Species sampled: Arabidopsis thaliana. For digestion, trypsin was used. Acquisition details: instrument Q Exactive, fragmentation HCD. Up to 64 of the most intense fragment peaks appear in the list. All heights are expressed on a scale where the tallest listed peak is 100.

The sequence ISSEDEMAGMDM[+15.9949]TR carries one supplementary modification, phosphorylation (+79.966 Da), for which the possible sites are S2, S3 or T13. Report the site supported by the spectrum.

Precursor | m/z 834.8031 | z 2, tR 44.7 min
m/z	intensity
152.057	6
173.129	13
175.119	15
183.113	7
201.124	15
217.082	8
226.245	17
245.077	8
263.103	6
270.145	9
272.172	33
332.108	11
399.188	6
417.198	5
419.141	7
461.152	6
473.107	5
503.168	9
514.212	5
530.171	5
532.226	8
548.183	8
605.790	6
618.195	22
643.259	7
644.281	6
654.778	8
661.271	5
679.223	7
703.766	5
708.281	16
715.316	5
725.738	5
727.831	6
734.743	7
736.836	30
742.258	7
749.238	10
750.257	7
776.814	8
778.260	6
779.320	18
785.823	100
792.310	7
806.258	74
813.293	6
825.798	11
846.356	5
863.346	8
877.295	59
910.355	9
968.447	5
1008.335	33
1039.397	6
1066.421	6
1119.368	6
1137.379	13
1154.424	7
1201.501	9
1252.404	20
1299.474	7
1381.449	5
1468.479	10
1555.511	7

T13 is the modified position, so the peptide reads ISSEDEMAGMDM[+15.9949]T[+79.9663]R. The fragment evidence, y6 at 806.258, y7 at 877.295 and y8 at 1008.335, agrees with T13 but not with S3. For y6 at 806.258, y7 at 877.295 and y8 at 1008.335, T13 gives a match and placement on S2 gives none.

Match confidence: confident, 98%
Interpreted peaks:
ion	m/z
y1 +R	175.12
y3 +M[+15.9949]T[+79.9663]	503.17
y4 +D	618.20
y5 +M	749.24
y6 +G	806.26
y7 +A	877.30
y8 +M	1008.34
y9 +E	1137.38
y10 +D	1252.40
y11 +E	1381.45
y12 +S	1468.48
y12(2+)	734.74
y13 +S	1555.51
y13(2+)	778.26
b2 +IS	201.12
b4 +SE	417.20
b5 +D	532.23
b6 +E	661.27
b7 +M	792.31
b8 +A	863.35
y6-H3PO4	708.28
y6-CH4SO	742.26
y7-H3PO4	779.32
y7-CH4SO	813.29
y8-H3PO4	910.36
y9-H3PO4	1039.40
y9-H2O	1119.37
y10-H3PO4	1154.42
y12-H2O(2+)	725.74
b2-H2O	183.11
b3-H2O	270.15
b4-H2O	399.19
b5-H2O	514.21
b6-H2O	643.26
a2	173.13
p-H2O(2+)	825.80
internal SE	217.08
internal ED	245.08
internal SED	332.11
internal SSED	419.14
internal SEDE	461.15